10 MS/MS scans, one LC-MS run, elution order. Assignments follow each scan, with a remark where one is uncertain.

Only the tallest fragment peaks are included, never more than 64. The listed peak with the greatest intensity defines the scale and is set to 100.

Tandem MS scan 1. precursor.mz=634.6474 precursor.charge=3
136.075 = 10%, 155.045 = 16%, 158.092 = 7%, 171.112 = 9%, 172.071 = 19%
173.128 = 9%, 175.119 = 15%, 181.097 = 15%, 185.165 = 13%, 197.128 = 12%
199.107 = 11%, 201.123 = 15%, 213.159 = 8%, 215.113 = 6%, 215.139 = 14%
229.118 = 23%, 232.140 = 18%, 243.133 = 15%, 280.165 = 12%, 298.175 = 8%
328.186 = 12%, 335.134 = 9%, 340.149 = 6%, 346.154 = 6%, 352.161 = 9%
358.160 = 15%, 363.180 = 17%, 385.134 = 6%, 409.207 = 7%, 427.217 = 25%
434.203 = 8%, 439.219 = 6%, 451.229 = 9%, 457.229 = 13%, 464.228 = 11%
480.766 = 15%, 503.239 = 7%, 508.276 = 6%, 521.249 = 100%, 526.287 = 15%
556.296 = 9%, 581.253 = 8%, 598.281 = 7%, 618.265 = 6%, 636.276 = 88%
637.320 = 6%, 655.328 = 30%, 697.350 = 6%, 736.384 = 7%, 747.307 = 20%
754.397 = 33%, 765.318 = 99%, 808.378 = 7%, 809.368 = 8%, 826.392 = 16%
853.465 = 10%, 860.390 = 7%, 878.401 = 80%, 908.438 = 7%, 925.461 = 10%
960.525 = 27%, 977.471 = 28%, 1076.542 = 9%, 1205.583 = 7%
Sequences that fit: {"GNPTVEAE[Methyl]VILEDGTMGR": "fair, 70%", "GNPTVEAE[Methyl]IVLEDGTMGR": "speculative, 15%"}
These differ by one swap of neighbours.
Peak labels (best match):
y5	521.249
y7	765.318
y6	636.276
y8	878.401
int. PTVE	427.217
int. VE	229.118
y7-H2O	747.307
b2	172.071
y2	232.140
y3	363.180
b2-NH3	155.045
y1	175.119
int. TV	201.123
int. E[Methyl]V	243.133
int. LED	358.160
int. PT-H2O	181.097
int. E[Methyl]V-CO	215.139
int. VI-CO	185.165
int. PTV-H2O	280.165
y4	464.228
int. PT	199.107
int. TV-CO	173.128
b4-H2O	352.161
int. PT-CO	171.112
b5-H2O	451.229
b6-NH3	581.253
int. PTV	298.175
int. VI	213.159
y1-NH3	158.092
b6	598.281
y5-H2O	503.239
y8-H2O	860.390
y3-NH3	346.154
y2-NH3	215.113
y6-H2O	618.265
int. LED-H2O	340.149

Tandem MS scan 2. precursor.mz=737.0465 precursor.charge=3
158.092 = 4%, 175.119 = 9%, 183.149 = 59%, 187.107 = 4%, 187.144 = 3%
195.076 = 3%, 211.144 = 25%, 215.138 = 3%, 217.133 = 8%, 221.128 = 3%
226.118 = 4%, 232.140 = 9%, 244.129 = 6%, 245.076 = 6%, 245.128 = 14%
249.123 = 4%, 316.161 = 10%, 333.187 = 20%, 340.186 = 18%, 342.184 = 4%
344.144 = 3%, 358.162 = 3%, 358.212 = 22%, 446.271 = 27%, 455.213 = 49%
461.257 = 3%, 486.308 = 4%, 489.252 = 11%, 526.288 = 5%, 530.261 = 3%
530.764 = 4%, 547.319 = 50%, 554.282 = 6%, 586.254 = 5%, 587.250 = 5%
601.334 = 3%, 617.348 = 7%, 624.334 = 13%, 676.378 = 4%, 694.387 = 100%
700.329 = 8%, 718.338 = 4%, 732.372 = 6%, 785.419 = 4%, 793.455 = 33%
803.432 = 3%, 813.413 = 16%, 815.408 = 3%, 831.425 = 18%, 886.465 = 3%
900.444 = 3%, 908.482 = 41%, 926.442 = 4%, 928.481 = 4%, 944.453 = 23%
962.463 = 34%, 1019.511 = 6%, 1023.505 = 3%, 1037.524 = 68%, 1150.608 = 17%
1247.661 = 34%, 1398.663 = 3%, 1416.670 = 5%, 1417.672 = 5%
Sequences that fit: no confident match

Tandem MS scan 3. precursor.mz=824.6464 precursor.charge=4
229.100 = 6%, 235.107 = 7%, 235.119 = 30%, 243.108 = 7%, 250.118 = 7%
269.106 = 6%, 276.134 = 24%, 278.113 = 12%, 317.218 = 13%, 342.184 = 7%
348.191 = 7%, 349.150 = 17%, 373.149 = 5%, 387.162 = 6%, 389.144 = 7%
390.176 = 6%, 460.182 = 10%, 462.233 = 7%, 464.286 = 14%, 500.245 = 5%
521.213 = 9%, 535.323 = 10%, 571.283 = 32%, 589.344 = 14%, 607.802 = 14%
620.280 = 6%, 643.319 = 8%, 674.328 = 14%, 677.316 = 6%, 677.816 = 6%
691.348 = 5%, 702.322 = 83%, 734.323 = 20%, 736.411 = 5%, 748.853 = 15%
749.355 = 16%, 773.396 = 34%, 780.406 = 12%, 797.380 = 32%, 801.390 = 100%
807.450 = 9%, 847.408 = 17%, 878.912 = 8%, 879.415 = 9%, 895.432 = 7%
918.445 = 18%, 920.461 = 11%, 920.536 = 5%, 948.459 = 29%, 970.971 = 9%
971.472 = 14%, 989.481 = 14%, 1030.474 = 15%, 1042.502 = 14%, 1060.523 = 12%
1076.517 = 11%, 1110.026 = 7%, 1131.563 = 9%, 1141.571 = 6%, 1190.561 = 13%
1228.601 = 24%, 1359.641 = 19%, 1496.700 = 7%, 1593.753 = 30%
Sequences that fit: {"DRDIAMVFQNYALYPHMSVFDNMAFGLK with an M+2 precursor": "firm, 99%"}
Elemental formula: C150H221N37O41S3 | Monoisotopic mass: 3292.5508 Da | Share of listed intensity explained: 77%
Peak labels:
b7	801.390
b6	702.322
a7	773.396
y14++	797.380
b5	571.283
y14	1593.753
int. PH	235.119
b8	948.459
y11	1228.601
int. FQ	276.134
y12	1359.641
int. NYA	349.150
y13++ 13C	749.355
y13++	748.853
a6	674.328
y17++ 13C	971.472
y9	1042.502
y4	464.286
y3	317.218
b10	1190.561
int. NY	278.113
y7	780.406
b9	1076.517
a8	920.461
y5	535.323
y15++ 13C	879.415
y17++	970.971
y15++	878.912
int. NY-CO	250.118
int. QN	243.108
int. NYAL	462.233
y13	1496.700
int. YA	235.107
y8	895.432
int. YAL	348.191
int. FQN	390.176
y10	1141.571
b3	387.162
b11++ 13C	677.816
b11++	677.316
int. HM	269.106
b4	500.245

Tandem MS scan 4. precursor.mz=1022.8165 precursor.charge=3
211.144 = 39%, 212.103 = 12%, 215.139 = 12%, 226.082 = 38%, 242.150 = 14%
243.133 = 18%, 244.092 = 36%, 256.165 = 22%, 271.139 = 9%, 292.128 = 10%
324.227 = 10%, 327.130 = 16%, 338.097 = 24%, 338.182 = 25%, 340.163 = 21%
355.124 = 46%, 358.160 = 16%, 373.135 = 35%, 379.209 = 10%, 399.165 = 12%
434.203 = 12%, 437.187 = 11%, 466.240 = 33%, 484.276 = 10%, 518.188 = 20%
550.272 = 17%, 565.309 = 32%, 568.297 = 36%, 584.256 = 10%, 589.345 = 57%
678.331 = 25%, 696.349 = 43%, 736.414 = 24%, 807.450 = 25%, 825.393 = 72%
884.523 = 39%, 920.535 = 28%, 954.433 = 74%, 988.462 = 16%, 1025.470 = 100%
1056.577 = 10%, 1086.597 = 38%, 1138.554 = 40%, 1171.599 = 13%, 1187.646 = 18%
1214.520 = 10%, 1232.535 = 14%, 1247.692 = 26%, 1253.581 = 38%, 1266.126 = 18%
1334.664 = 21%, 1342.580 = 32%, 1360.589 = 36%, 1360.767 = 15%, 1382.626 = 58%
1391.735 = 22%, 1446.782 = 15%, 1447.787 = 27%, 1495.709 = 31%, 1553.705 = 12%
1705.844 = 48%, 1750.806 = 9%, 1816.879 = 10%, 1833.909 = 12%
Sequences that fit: {"ENEYFGNQHIQPLIEDLAEEMVQYR with an M+1 precursor": "firm, 99%"}
Elemental formula: C135H201N35O45S | Monoisotopic mass: 3064.4237 Da | Share of listed intensity explained: 65%
Peak labels:
y8	1025.470
y7	954.433
y6	825.393
y11	1382.626
y14	1705.844
b3-H2O	355.124
y5	696.349
y9	1138.554
int. PL	211.144
b2-H2O	226.082
y10	1253.581
b2	244.092
b11	1360.589
int. PLIED	568.297
b3	373.135
y3	466.240
b11-H2O	1342.580
y4	565.309
y12	1495.709
y2	338.182
y5-NH3++	340.163
b4-H2O	518.188
int. IE	243.133
int. IED	358.160
b10	1232.535
int. IQ	242.150
int. IE-CO	215.139
y15	1833.909
b13-NH3	1553.705
int. GNQH	437.187
y15-NH3	1816.879
int. QY	292.128
b10-H2O	1214.520
int. PLI	324.227
int. QHI	379.209

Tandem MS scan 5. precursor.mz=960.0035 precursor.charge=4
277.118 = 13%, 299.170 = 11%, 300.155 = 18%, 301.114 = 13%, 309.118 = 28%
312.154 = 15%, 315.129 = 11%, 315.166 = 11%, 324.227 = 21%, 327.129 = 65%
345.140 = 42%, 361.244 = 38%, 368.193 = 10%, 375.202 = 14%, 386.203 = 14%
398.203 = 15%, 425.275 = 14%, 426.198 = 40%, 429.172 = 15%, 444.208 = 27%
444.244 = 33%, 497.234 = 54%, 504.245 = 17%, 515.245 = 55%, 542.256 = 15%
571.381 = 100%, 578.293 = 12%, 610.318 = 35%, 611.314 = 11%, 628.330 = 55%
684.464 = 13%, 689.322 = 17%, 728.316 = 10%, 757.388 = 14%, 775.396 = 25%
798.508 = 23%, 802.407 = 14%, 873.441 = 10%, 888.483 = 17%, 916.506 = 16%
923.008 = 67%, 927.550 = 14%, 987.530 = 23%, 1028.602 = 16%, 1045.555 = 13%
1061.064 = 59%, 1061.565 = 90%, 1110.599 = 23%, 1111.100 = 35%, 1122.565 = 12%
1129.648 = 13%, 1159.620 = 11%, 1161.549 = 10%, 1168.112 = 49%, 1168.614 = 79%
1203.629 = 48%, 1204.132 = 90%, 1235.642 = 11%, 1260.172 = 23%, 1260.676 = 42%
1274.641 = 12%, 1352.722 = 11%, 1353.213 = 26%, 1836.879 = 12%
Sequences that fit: {"ESQVAIFINEGQLADVFEPGRYELTTENLPILTK with an M+2 precursor": "good, 95%"}
Elemental formula: C173H272N42O56 | Monoisotopic mass: 3833.9727 Da | Share of listed intensity explained: 84%
Peak labels:
y5	571.381
y21++ 13C	1204.132
y18++ 13C	1061.565
y20++ 13C	1168.614
y16++	923.008
b3-H2O	327.129
y18++	1061.064
b6	628.330
b5	515.245
b5-H2O	497.234
y20++	1168.112
y21++	1203.629
b3	345.140
y22++ 13C	1260.676
b4-H2O	426.198
y3	361.244
b6-H2O	610.318
y19++ 13C	1111.100
b4	444.208
y24++ 13C	1353.213
b7	775.396
y19++	1110.599
y7	798.508
y17++	987.530
y22++	1260.172
int. LPI	324.227
int. LAD	300.155
int. FINE	504.245
b8	888.483
y9	1028.602
int. NEGQ	429.172
int. FIN	375.202
int. SQVA	386.203
y8	927.550
int. PILT	425.275
b7-H2O	757.388
int. FE	277.118
int. NEG	301.114
y10	1129.648
y6	684.464
y24++	1352.722
int. EGQ	315.129
int. QVA	299.170
int. SQV	315.166

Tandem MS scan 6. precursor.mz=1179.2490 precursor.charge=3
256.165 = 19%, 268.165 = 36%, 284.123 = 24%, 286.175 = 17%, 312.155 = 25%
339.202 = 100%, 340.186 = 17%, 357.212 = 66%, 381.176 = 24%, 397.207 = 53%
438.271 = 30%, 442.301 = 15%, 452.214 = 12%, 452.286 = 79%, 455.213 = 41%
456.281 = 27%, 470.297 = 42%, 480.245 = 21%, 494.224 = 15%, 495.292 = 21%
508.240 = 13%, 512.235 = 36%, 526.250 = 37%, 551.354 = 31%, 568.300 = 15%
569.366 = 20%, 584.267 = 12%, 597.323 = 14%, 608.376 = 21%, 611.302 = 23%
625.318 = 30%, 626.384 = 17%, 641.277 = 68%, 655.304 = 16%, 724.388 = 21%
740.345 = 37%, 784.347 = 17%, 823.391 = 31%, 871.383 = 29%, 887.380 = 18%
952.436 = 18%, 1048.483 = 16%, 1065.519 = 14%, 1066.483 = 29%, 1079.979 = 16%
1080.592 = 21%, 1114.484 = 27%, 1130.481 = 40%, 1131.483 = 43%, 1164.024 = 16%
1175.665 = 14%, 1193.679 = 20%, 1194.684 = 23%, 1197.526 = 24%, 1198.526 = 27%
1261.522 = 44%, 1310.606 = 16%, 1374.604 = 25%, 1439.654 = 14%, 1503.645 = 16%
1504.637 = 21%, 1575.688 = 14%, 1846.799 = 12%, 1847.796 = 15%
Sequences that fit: {"AIATIVGPELDIPAPDVGTNAEIM[Oxidation]AWMVDEYSK with an M+3 precursor": "tentative, 60%", "AIATIVGPELDIPAPDVGTNAEIMAWM[Oxidation]VDEYSK with an M+3 precursor": "speculative, 25%"}
Same sequence; the site is what is uncertain.
Peak labels (best match):
b4-H2O	339.202
b5-H2O	452.286
y5	641.277
b4	357.212
y3	397.207
b5	470.297
int. PELD	455.213
y4	526.250
y6	740.345
int. IAT-H2O	268.165
b6-H2O	551.354
y7	871.383
int. PDV	312.155
int. GPE	284.123
int. PAPD	381.176
b12 13C	1194.684
b7-H2O	608.376
int. PAPDV	480.245
b11	1080.592
b12	1193.679
b6	569.366
b3	256.165
int. PEL	340.186
b7	626.384
int. IAT	286.175
a5	442.301
int. PELDI	568.300
b12-H2O	1175.665
y4-H2O	508.240
int. PDVGTN	584.267

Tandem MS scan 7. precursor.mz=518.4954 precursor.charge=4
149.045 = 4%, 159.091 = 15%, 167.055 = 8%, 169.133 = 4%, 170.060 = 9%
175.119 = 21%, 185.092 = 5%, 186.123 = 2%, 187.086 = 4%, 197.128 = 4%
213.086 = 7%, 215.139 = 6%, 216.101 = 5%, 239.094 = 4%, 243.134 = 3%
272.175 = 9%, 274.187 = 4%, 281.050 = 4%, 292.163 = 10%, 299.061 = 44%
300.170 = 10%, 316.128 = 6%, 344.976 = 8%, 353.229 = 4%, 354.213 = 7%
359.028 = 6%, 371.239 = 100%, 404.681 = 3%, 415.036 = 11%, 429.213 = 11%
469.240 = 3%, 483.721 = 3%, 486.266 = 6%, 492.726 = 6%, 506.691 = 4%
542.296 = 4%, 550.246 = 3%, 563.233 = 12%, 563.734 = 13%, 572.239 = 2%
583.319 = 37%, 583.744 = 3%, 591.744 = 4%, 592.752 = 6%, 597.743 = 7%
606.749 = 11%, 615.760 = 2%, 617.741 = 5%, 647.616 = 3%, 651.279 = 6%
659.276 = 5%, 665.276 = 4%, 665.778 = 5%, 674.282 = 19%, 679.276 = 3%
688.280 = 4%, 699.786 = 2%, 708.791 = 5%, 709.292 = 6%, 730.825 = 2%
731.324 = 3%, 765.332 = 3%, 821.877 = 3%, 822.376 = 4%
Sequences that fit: {"IWELIDAMDSYIPDPVR and a potassium ion in place of a proton (+37.956 Da), position not fixed by the fragments": "good, 90%"}
Peak labels:
y3	371.239
y5	583.319
y1	175.119
W immonium	159.091
b3	429.213
b2	300.170
y5++	292.163
a2	272.175
int. PD	213.086
y3-NH3	354.213
y11++	651.279
int. WE	316.128
int. EL-CO	215.139
y12++ 13C	709.292
y4	486.266
y12++	708.791
int. PD-CO	185.092
int. PV-CO	169.133
y14++ 13C	822.376
int. PV	197.128
y3-H2O	353.229
y2	274.187
b4	542.296
y4-NH3	469.240
y9++	550.246
y13++	765.332
y14++	821.877
int. EL	243.134
y12-H2O++	699.786
y3++	186.123
y10++	615.760

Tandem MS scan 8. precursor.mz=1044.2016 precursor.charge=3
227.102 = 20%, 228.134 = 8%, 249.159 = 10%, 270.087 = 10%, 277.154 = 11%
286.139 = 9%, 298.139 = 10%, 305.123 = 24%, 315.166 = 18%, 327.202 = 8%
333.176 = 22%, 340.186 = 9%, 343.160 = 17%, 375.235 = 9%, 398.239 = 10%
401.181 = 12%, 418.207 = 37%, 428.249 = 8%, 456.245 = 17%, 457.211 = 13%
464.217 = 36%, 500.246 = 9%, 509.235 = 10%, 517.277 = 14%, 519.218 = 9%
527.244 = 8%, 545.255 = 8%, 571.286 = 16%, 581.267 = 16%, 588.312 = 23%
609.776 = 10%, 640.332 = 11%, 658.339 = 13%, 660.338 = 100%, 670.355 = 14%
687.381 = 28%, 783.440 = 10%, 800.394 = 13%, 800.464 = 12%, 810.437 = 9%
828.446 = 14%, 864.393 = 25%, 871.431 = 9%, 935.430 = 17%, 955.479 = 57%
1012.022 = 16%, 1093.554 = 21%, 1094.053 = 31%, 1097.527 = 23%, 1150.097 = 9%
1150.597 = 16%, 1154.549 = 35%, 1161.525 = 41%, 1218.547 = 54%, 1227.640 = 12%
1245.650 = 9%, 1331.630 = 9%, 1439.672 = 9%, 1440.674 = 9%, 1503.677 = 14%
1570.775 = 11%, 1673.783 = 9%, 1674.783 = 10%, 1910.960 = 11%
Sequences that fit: {"W[Trp->Kynurenin]NLVAVITDGTAVLGLGDIGPEAGM[Oxidation]PVMEGK": "good, 85%"}
Elemental formula: C137H224N34O45S2 | Monoisotopic mass: 3129.5726 Da | Precursor error: +3.3 ppm | Share of listed intensity explained: 71%
Peak labels:
y6	660.338
y12	1218.547
y11	1161.525
b3	418.207
y4	464.217
y12-CH4SO	1154.549
b6	687.381
y8	864.393
b2	305.123
y11-CH4SO	1097.527
b5	588.312
y3	333.176
int. PE	227.102
y3-H2O	315.166
int. GLGD	343.160
y9	935.430
b5-NH3	571.286
y11++	581.267
b6-NH3	670.355
y15	1503.677
b4	517.277
y8-CH4SO	800.394
int. PVME	457.211
b3-NH3	401.181
b7	800.464
b12-H2O	1227.640
y17 13C	1674.783
b7-NH3	783.440
y12++	609.776
int. NLVA	398.239
int. PEA	298.139
y13	1331.630
int. LGD	286.139
y15-CH4SO 13C	1440.674
b4-NH3	500.246
y9-CH4SO	871.431
y17	1673.783
y15-CH4SO	1439.672
b12	1245.650
int. NL	228.134
int. NLV	327.202

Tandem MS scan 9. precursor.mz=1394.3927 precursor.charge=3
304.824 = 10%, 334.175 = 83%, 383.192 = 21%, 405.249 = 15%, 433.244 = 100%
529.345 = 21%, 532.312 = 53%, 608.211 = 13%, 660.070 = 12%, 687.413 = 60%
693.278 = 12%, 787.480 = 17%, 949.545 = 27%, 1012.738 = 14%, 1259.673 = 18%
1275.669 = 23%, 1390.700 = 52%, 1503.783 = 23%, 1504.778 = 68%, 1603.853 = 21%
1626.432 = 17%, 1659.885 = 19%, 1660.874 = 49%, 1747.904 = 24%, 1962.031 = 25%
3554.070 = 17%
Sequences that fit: {"VAYVVPADVSSAVADM[Oxidation]GSLVTAVTLSGVLDYYYVGTQIIR with an M+2 precursor": "good, 85%"}
Elemental formula: C189H300N44O60S | Monoisotopic mass: 4178.1497 Da | Share of listed intensity explained: 75%
Peak labels:
b4	433.244
b3	334.175
y12 13C	1504.778
y6	687.413
b5	532.312
y11	1390.700
y14 13C	1660.874
y8	949.545
y12	1503.783
y10	1275.669
int. VPAD	383.192
y4	529.345
y14	1659.885
a4	405.249

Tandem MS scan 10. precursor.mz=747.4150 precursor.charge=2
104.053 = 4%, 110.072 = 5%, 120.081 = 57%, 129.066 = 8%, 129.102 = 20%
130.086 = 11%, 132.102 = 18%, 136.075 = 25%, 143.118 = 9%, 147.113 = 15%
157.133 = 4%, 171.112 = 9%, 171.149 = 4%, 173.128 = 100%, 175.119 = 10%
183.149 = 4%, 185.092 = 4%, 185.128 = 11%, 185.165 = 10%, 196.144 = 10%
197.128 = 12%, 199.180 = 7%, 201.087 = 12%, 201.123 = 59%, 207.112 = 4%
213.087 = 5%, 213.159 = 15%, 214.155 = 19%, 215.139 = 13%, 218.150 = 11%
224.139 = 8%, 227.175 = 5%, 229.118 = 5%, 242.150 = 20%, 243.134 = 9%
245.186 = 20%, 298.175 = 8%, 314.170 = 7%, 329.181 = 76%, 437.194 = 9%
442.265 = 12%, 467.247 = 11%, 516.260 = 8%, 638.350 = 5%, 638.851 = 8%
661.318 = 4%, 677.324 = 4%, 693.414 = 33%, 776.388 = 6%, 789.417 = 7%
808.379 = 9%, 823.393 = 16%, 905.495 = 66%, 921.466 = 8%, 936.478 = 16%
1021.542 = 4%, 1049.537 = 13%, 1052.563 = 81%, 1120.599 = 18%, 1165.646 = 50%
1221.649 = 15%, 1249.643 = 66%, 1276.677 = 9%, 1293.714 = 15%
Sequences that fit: {"SLQIFPDILAEIL, carrying a sodium ion in place of a proton (+21.982 Da) at an undetermined site": "good, 90%"}
Peak labels:
a2	173.128
y9	1052.563
b3	329.181
y8	905.495
b11	1249.643
b2	201.123
F immonium	120.081
y10	1165.646
y6	693.414
y2	245.186
int. LQ	242.150
int. LQ-CO	214.155
y1	132.102
a11	1221.649
y11	1293.714
b4	442.265
int. LA	185.128
y4	467.247
y11-NH3	1276.677
y2-H2O	227.175
int. PD	213.087
int. DI	229.118
int. PDILAE[Cation:Na]	661.318
int. LA-CO	157.133
int. PD-CO	185.092

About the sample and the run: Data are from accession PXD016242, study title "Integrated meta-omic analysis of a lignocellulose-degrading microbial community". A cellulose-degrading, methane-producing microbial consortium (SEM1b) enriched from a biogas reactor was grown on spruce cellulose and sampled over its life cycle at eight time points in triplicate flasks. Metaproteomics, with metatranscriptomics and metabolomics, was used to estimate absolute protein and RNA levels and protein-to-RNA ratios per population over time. Sample details: organism: SEM1b microbial consortium (Ruminiclostridium thermocellum, Coprothermobacter proteolyticus, Methanothermobacter thermautotrophicus and others); material: cells from culture; medium: spruce cellulose medium; time: 18 h. Protein digestion was performed with trypsin. The instrument in this experiment was Q Exactive; ions were fragmented by HCD.